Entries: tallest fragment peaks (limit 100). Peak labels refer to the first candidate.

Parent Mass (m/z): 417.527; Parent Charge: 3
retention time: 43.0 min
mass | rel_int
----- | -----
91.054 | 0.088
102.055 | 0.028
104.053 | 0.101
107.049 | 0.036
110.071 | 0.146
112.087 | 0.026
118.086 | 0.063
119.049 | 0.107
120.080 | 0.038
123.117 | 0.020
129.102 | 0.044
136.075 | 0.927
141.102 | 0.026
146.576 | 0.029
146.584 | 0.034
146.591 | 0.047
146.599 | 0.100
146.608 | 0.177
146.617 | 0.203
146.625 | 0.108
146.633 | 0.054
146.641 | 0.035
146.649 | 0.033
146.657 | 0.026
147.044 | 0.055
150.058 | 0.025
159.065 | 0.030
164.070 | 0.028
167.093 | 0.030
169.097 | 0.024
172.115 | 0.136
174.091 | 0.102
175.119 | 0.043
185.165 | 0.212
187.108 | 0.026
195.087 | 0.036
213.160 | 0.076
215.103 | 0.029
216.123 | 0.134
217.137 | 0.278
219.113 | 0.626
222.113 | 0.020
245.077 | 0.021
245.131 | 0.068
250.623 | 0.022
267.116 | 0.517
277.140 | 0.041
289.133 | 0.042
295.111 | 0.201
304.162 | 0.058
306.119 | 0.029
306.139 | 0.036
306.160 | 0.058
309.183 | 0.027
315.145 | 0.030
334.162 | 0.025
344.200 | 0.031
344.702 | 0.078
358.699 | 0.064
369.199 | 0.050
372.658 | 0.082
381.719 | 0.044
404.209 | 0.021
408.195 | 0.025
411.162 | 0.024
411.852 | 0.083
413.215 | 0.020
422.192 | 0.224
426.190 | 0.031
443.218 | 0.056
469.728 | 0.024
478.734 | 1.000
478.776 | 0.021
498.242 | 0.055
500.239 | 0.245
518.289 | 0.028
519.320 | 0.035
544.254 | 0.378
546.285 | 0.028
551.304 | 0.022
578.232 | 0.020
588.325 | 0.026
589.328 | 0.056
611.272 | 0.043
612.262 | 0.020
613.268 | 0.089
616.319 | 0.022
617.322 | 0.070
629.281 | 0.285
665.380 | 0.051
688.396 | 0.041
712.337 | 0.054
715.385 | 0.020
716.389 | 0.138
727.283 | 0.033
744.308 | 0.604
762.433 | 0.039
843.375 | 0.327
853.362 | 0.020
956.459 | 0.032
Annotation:
mz,ion
150.058,y(1)
306.160,y(2)
443.218,y(3)
222.113,y(3)^2
500.239,y(4)
250.623,y(4)^2
629.281,y(5)
315.145,y(5)^2
744.308,y(6)
372.658,y(6)^2
843.375,y(7)
422.192,y(7)^2
956.459,y(8)
478.734,y(8)^2
544.254,y(9)^2
295.111,b(2)
408.195,b(3)
289.133,y(2)-17
426.190,y(3)-17
611.272,y(5)-18
306.139,y(5)-18^2
727.283,y(6)-17
469.728,y(8)-18^2
267.116,a(2)
411.852,precursor-17^3
167.093,int. GH-28
185.165,int. IV-28
187.108,int. VD-28
195.087,int. GH
213.160,int. IV
215.103,int. VD
217.137,int. MI-28
245.077,int. DE
245.131,int. MI
344.200,int. MIV
102.055,immonium E
104.053,immonium M
110.071,immonium H
112.087,immonium R-17
136.075,immonium Y
Proposed peptides:
1. YMIVDEGHRM 0.99
Mods: none | Molecular formula: C53H83N15O16S2 | Theoretical neutral mass: 1249.5584 Da | Cleavages seen: 9 of 9 | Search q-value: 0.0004 | Measured neutral mass: 1249.559 Da

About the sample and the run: Species of origin: Homo sapiens. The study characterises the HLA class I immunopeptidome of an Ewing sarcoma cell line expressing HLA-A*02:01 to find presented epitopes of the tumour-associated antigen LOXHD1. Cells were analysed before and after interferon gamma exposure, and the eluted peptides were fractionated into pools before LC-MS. Recorded for this sample: run type: fraction series; strain: SK-N-MC expressing HLA-A*02:01; material: cells; health: Ewing sarcoma; treatment: interferon gamma; dose: 100 IU/mL; time: 24 h; extract: HLA class I peptides (bb7.2 immunoprecipitation); fraction: 7. Proteolytic digestion was not part of the sample preparation. Spectra were recorded on Orbitrap Fusion using HCD fragmentation.